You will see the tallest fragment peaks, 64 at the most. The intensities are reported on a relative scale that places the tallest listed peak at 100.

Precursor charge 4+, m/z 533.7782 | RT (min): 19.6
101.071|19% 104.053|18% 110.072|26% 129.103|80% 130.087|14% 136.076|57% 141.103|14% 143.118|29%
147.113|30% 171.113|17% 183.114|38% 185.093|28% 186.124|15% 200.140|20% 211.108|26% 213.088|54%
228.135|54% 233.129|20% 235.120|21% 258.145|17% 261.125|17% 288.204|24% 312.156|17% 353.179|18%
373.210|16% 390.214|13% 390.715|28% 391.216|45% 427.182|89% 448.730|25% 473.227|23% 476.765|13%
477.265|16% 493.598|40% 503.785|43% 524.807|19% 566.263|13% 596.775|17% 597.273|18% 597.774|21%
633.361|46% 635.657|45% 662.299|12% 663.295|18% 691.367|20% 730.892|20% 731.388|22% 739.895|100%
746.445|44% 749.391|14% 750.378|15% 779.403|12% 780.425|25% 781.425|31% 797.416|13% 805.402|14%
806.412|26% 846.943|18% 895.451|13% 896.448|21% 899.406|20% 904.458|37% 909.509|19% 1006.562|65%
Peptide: INPDVDPHTHPYISTGLQK (0.99)
PTMs: none; Molecular formula: C95H146N26O30; Theoretical neutral mass: 2131.0698 Da; Precursor mass error: +6.5 ppm; Intensity explained: 68%; Species: Nitratidesulfovibrio vulgaris; Precursor neutral mass: 2131.084 Da; Order not fixed by the main ion series: I1-N2, H8-H10, S14-Q18
What each peak is:
101.071: immonium Q
110.072: immonium H
129.103: y1-H2O
130.087: y1-NH3
136.076: immonium Y
143.118: internal-GL-CO
147.113: y1
171.113: internal-GL
185.093: internal-PD-CO
200.140: a2
211.108: b2-NH3
213.088: internal-PD
228.135: b2
233.129: internal-PY-CO
235.120: internal-PH
258.145: y2-NH3
261.125: internal-PY
312.156: internal-PDV
427.182: internal-PDVD
473.227: internal-PHTH
493.598: y13^3+
503.785: y9^2+
633.361: y6
635.657: y17^3+
691.367: y12^2+
730.892: y13-H2O^2+
731.388: y13-NH3^2+
739.895: y13^2+
746.445: y7
750.378: b13^2+
797.416: y14^2+
846.943: y15^2+
895.451: y16-H2O^2+
904.458: y16^2+
909.509: y8
1006.562: y9

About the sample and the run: Organisms in this study: Nitratidesulfovibrio vulgaris str. Hildenborough and Methanococcus maripaludis S2. Conditions of this sample: material: whole cells; medium: CCMA medium, anaerobic, 37 °C; time: stationary phase. Digestion: trypsin. Instrument: Orbitrap Exploris 480, HCD.